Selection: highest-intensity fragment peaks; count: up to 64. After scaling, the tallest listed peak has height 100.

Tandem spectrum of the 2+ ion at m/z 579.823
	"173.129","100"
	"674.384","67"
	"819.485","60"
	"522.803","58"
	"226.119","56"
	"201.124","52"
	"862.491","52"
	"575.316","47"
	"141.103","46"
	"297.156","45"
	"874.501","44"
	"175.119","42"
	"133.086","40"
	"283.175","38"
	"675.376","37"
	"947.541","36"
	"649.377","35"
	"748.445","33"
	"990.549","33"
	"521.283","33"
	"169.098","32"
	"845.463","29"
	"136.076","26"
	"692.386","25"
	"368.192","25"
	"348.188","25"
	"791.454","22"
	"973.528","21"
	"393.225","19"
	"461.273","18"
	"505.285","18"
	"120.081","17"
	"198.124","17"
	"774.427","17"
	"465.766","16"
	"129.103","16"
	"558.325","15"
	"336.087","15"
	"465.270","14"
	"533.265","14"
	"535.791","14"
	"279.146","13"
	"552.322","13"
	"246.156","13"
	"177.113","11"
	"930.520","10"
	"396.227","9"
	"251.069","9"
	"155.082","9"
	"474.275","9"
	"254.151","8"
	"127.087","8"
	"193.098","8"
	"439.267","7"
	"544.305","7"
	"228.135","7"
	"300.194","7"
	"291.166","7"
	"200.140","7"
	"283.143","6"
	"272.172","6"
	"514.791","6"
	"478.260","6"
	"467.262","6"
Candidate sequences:
1. APQAVK[+43.0058]QFAR 0.90
Modified residues: carbamylation on K6
Chemical formula: C51H83N17O14
Cleavages seen: 9 of 9
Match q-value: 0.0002
Protein match: Isocitrate dehydrogenase [NADP] (icd, A0A918Q1U2)
Location: 150-159
Protein's organism: Echinicola pacifica
Precursor neutral mass: 1157.631 Da
Order not fixed by the main ion series: none
Marked peaks:
F immonium: 120.081
a2: 141.103
b2: 169.098
y1: 175.119
y2: 246.156
b3-H2O: 279.146
b3: 297.156
b4: 368.192
y3: 393.225
y6++: 396.227
a5: 439.267
b5: 467.262
y4: 521.283
y9-NH3++: 535.791
y9++: 544.305
y5: 692.386
y6-NH3: 774.427
y6: 791.454
y7-NH3: 845.463
y7: 862.491
y8-NH3: 973.528
y8: 990.549

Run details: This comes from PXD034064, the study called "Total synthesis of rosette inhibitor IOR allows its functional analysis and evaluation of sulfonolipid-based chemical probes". Digestion: trypsin.